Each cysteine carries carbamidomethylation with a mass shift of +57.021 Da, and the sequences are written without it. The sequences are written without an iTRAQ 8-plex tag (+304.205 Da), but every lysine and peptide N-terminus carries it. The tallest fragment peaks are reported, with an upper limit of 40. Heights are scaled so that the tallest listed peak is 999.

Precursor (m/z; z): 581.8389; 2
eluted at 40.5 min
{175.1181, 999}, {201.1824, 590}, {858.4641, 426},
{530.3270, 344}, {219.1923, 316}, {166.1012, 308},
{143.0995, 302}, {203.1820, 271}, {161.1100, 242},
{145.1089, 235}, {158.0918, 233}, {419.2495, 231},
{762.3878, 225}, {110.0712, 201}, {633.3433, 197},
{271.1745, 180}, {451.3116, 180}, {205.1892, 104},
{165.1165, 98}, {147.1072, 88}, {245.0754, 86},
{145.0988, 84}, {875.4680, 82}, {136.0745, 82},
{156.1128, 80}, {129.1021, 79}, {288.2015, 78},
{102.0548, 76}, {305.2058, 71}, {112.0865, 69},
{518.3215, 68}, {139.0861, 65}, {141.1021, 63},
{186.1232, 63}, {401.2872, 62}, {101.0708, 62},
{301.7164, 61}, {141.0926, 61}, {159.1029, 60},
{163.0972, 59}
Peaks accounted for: y1 175.1181 | y2 288.2015 | y3 401.2872 | y4 530.3270 | b1 419.2495 | b2 518.3215 | b3 633.3433 | b4 762.3878 | b5 875.4680 | y1-17 158.0918 | y2-17 271.1745 | int DE 245.0754 | E immonium 102.0548 | R-17 immonium 112.0865
Proposed peptide: NVDEILR
Chance of being right: 98%
Runners-up: none close
PTMs: only the fixed ones
Molecular formula: C43[13C]7H87N14[15N]O16
Intensity explained: 41%
Bonds covered: 6 of 6
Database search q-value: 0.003
Observed mass: 1161.663 Da
Order taken from the database: none

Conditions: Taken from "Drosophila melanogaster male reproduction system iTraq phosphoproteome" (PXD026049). Sample organism: Drosophila melanogaster. Sample details: material: male reproductive system (testis, accessory gland, ejaculatory duct, ejaculatory bulb); extract: TiO2 phosphopeptide enrichment; mixed conditions: Wolbachia wMel-infected and uninfected males, 3 replicates each. Peptides were generated by digestion with trypsin. Fragment spectra were generated by HCD and measured on Q Exactive HF.